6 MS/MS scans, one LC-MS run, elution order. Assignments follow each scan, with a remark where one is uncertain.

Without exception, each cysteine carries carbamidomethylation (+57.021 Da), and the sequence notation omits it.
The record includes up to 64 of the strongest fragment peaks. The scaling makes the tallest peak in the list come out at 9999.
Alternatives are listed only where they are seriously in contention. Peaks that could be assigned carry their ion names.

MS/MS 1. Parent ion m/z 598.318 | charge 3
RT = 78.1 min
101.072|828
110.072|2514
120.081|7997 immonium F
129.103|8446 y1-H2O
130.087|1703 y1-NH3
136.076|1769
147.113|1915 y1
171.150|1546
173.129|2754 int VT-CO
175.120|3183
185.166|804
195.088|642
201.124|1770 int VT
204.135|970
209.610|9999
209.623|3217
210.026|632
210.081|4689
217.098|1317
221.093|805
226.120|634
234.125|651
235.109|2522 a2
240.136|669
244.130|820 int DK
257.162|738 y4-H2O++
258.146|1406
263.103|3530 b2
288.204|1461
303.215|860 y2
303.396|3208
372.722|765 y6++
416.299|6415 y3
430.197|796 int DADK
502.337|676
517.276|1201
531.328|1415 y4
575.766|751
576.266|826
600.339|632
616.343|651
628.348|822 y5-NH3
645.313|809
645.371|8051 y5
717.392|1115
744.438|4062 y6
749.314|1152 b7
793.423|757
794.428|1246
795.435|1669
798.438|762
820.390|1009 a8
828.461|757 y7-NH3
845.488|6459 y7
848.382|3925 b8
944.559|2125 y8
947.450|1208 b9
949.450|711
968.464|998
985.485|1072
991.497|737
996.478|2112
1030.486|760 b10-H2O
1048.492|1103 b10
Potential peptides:
  FDADKDGVVTVNDIRK with an M+1 precursor (confidence 99%)

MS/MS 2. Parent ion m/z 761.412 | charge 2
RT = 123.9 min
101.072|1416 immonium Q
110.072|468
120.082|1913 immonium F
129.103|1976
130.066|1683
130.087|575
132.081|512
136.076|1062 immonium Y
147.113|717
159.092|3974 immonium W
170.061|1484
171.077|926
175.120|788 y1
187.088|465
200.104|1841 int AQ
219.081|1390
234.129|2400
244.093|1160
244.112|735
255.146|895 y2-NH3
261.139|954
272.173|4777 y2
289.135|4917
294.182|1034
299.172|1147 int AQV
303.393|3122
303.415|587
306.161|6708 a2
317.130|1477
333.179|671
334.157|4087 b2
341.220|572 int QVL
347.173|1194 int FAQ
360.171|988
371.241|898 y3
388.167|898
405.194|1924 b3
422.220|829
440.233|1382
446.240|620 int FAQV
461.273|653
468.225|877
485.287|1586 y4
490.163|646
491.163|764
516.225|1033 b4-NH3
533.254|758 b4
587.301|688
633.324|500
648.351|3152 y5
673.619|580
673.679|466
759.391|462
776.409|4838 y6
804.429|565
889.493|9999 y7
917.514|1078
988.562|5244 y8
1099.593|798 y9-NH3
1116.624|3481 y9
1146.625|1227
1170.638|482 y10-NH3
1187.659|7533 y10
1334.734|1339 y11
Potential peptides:
  WFAQVLQYNVPR with an M+1 precursor (confidence 99%)

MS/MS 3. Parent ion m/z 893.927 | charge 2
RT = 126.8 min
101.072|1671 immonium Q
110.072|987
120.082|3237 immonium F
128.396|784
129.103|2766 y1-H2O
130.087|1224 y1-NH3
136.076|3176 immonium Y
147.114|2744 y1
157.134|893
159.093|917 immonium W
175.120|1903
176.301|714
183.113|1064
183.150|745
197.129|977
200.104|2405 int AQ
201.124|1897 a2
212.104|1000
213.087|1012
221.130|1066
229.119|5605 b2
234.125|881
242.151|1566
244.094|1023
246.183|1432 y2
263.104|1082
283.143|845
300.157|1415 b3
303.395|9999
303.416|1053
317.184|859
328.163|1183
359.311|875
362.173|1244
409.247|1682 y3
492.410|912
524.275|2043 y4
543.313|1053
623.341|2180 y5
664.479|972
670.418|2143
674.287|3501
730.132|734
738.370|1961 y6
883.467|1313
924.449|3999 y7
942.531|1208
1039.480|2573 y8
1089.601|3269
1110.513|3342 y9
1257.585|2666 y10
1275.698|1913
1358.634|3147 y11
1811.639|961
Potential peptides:
  LDAQTFADWDVDYVK with an M+1 precursor (confidence 99%)

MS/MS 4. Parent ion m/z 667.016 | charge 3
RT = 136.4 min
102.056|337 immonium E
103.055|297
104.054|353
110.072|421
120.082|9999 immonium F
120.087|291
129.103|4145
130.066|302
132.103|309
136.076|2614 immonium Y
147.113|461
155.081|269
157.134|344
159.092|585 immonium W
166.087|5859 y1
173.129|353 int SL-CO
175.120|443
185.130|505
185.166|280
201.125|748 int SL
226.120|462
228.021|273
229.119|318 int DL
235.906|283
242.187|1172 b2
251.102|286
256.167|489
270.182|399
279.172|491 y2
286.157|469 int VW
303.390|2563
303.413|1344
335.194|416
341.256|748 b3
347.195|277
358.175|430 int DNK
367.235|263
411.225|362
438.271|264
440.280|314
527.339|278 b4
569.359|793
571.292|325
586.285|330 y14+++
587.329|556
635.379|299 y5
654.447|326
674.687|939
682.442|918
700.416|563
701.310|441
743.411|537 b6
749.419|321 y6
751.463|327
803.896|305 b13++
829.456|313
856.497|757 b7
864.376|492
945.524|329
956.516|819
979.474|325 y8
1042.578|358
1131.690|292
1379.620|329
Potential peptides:
  LKVWESLYDDNKDLLF with an M+1 precursor (confidence 99%)

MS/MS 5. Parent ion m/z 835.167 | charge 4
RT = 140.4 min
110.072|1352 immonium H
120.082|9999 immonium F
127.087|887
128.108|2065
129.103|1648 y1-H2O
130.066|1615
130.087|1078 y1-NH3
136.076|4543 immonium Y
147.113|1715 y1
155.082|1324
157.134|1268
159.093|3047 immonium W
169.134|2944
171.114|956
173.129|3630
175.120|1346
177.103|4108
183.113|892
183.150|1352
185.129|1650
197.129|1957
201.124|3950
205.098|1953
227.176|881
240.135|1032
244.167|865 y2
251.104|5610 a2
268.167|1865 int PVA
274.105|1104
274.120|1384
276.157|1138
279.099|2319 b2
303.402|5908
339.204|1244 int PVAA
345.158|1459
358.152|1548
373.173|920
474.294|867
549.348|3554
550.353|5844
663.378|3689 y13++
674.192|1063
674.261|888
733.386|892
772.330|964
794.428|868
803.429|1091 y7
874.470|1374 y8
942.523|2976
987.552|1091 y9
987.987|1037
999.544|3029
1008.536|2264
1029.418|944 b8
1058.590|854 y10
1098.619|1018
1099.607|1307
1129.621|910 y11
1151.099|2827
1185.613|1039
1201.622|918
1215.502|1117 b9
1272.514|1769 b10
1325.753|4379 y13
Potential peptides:
  DYFMSTHFWGPVAN[+0.9840]WGIPVAALADTQKSPK with an M+2 precursor (confidence 65%)
  DYFMSTHFWGPVANWGIPVAALADTQKSPK with an M+3 precursor (confidence 20%)

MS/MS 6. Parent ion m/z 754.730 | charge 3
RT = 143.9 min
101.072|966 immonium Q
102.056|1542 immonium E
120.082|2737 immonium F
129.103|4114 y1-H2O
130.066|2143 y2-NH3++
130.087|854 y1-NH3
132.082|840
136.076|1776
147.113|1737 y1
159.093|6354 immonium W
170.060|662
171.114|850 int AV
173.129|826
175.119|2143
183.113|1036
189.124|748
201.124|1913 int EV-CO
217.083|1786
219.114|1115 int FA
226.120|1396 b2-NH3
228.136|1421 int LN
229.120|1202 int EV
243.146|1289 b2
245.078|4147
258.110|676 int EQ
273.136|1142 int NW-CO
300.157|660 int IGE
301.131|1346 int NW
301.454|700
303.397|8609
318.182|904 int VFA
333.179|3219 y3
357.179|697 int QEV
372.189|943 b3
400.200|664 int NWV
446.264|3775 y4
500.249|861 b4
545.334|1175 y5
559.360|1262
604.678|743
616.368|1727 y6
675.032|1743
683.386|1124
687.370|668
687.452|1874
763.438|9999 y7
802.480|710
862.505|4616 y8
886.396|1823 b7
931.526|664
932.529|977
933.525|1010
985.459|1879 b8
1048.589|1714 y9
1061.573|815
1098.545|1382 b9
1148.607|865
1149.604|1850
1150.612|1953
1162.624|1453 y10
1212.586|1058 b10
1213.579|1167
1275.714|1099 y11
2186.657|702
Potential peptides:
  NKEQEQEVLNWVFAVIGEK with an M+2 precursor (confidence 99%)

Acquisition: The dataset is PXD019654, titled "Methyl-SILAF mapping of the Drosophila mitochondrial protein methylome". Source species: Drosophila melanogaster. Digestion of the proteins employed trypsin. Fragmentation type: HCD.